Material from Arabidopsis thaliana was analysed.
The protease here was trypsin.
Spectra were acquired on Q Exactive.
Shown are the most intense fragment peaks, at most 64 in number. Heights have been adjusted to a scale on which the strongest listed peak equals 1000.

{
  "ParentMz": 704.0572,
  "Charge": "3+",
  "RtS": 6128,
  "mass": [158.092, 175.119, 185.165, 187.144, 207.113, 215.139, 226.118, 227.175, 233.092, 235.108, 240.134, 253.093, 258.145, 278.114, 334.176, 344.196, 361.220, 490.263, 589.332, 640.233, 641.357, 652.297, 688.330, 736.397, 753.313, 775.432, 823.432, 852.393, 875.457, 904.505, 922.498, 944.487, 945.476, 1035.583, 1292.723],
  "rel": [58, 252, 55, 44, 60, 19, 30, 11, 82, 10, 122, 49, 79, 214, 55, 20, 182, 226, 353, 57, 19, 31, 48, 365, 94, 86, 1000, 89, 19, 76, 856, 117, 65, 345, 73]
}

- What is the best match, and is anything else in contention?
  YNLGSVALGSLIVSFVESVR [99%]

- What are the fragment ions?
  175.119: y1
361.220: y3
490.263: y4
589.332: y5
736.397: y6
823.432: y7
922.498: y8
1035.583: y9
1292.723: y12
278.114: b2
875.457: b9
158.092: y1-NH3
344.196: y3-NH3
688.330: b7-NH3
944.487: b10-H2O
945.476: b10-NH3
207.113: int SF-CO
227.175: int LI
235.108: int SF
240.134: int LGS-H2O
258.145: int LGS
334.176: int VSF

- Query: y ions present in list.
  y1, y3, y4, y5, y6, y7, y8, y9 and y12.

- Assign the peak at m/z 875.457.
  m/z 875.457 = b9; the first 9 residues (YNLGSVALG), charge 1+.